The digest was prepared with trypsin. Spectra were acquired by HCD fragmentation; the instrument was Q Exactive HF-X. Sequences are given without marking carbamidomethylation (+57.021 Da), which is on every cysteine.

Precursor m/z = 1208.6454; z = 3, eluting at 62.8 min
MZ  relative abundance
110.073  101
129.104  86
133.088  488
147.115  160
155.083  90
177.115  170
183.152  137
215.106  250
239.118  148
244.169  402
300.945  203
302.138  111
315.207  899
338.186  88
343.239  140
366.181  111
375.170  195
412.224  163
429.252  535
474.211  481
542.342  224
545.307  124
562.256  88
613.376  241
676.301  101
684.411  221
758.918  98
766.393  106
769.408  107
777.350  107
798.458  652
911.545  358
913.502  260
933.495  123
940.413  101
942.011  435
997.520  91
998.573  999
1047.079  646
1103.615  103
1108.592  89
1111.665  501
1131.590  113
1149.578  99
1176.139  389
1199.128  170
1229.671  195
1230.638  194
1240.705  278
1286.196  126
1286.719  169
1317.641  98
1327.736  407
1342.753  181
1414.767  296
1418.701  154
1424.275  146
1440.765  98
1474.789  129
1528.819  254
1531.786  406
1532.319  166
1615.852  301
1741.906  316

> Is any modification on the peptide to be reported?
No, nothing to report.

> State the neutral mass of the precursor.
Subtract 1.00728 from the m/z and multiply the result by 3: 3622.914 Da.

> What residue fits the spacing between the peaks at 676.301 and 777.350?
The interval measures 101.049 and matches threonine (T), residue mass 101.048.

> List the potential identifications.
VDSPYNTYLIDHLPIGPISNSSELSINAALNPAK
Match probability: 0.99

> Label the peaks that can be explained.
147.115 = y1+, 315.207 = y3+, 429.252 = y4+, 542.342 = y5+, 613.376 = y6+, 684.411 = y7+, 798.458 = y8+, 911.545 = y9+, 998.573 = y10+, 1111.665 = y11+, 1240.705 = y12+, 1327.736 = y13+, 1414.767 = y14+, 1528.819 = y15+, 1615.852 = y16+, 913.502 = y18++, 942.011 = y19++, 1047.079 = y21++, 1103.615 = y22++, 1229.671 = y24++, 1286.196 = y25++, 1342.753 = y26++, 1424.275 = y27++, 215.106 = b2+, 302.138 = b3+, 562.256 = b5+, 676.301 = b6+, 777.350 = b7+, 940.413 = b8+, 766.393 = b13++, 1741.906 = b15+, 129.104 = y1-H2O+, 412.224 = y4-NH3+, 933.495 = y19-NH3++, 1149.578 = b10-NH3+, 155.083 = internal-GP, 366.181 = internal-IDH, 375.170 = internal-PYN, 110.073 = Imm-H

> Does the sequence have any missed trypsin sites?
No, none.

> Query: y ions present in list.
y1, y3, y4, y5, y6, y7, y8, y9, y10, y11, y12, y13, y14, y15, y16, y18, y19, y21, y22, y24, y25, y26 and y27.

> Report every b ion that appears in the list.
b2, b3, b5, b6, b7, b8, b13 and b15.